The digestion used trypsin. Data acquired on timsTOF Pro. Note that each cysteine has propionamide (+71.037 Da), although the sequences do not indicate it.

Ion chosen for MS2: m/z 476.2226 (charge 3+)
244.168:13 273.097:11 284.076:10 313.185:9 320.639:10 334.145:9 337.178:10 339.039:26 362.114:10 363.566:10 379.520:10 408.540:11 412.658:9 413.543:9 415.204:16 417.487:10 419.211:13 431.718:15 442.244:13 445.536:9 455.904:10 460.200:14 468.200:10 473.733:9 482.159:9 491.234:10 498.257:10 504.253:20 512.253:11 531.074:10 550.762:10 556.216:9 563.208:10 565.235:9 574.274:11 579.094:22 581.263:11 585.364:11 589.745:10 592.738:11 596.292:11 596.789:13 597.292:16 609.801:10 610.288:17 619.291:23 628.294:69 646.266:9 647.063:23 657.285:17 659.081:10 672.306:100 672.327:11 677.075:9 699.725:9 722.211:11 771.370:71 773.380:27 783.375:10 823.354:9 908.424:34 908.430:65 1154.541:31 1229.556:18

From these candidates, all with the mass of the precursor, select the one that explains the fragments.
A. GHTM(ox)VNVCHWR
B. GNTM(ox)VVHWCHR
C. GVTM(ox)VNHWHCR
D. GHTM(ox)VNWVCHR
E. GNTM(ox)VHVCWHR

E fits best. Matching b and y ions: 3 for A, 5 for B, 2 for C, 1 for D and 7 for E.

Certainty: 0.99
Fragment assignments: int. VCW = 460.200, y3 = 498.257, y7++ = 504.253, y9-CH4SO++ = 596.292, y9-CH4SO++ isotope = 596.789, y9-CH4SO++ 2nd isotope = 597.292, y9-H2O++ = 619.291, y9++ = 628.294, y4 = 672.306, y5 = 771.370, y6 = 908.430, y8 = 1154.541